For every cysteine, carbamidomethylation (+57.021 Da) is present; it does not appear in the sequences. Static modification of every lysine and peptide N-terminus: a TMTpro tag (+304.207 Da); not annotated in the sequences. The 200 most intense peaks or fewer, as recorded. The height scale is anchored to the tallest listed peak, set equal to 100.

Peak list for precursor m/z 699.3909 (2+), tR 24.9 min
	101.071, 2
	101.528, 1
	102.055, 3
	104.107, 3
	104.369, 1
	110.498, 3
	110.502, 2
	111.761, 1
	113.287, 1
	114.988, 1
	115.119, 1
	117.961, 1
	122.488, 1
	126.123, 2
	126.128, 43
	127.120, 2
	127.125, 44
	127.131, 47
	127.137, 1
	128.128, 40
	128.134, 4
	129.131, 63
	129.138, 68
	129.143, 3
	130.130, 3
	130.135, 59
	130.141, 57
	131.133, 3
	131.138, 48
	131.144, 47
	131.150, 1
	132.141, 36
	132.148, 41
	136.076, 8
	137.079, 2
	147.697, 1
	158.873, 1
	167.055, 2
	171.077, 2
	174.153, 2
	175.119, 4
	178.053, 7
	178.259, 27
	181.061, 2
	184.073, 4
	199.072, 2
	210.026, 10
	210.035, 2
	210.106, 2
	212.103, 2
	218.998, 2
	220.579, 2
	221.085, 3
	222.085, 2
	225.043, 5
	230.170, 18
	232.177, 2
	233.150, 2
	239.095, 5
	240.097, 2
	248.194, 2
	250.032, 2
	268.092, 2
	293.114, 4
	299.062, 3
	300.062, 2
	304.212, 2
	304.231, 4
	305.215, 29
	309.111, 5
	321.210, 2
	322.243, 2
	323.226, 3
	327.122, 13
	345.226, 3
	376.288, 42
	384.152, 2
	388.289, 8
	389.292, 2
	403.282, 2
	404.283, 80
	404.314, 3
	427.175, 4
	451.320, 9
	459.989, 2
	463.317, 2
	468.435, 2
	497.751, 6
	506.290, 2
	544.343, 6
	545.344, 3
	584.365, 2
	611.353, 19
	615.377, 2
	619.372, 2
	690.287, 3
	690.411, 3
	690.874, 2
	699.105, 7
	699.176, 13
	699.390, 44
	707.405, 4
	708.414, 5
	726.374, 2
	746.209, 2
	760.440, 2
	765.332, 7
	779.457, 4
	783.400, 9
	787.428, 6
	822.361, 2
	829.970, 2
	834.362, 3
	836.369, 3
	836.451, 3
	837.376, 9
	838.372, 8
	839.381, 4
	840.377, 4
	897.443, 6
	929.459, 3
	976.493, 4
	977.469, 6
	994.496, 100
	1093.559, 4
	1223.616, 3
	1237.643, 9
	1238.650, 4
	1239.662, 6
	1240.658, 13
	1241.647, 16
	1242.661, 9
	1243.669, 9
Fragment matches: 994.496 (y6) | 404.283 (b1) | 129.138 (tag reporter) | 129.131 (tag reporter) | 130.135 (tag reporter) | 130.141 (tag reporter) | 131.138 (tag reporter) | 131.144 (tag reporter) | 127.131 (tag reporter) | 699.390 (parent 2+) | 127.125 (tag reporter) | 126.128 (tag reporter) | 376.288 (a1) | 132.148 (tag reporter) | 128.128 (tag reporter) | 132.141 (tag reporter) | 305.215 (cleaved tag) | 611.353 (y2) | 451.320 (y1) | 783.400 (y4) | 977.469 (y6-NH3) | 897.443 (y5) | 497.751 (y6 2+) | 787.428 (b5) | 976.493 (y6-H2O) | 128.134 (tag reporter) | 131.133 (tag reporter) | 129.143 (tag reporter) | 130.130 (tag reporter) | 726.374 (y3) | 615.377 (b3) | 384.152 (PNGD internal) | 690.874 (parent-NH3 2+) | 126.123 (tag reporter) | 212.103 (PN internal) | 127.120 (tag reporter) | 127.137 (tag reporter) | 131.150 (tag reporter)
Sequences that fit:
#1 VPNGDCK 99%
Mods: only the fixed ones | Elemental formula: C47[13C]14H102N12[15N]4O18S | Mass error: +3.1 ppm | Explained intensity: 71% | Bond coverage: 6 of 6 | From protein: Angio-associated migratory cell protein (Aamp, J3QN89) | Location: 205-211 | Protein's organism: Mus musculus | Observed mass: 1396.767 Da | Residues the ladder does not order: none

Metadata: Source species: Mus musculus. Conditions of this sample: material: heart. The digest was prepared with trypsin. The instrument in this experiment was Orbitrap Fusion Lumos; ions were fragmented by HCD.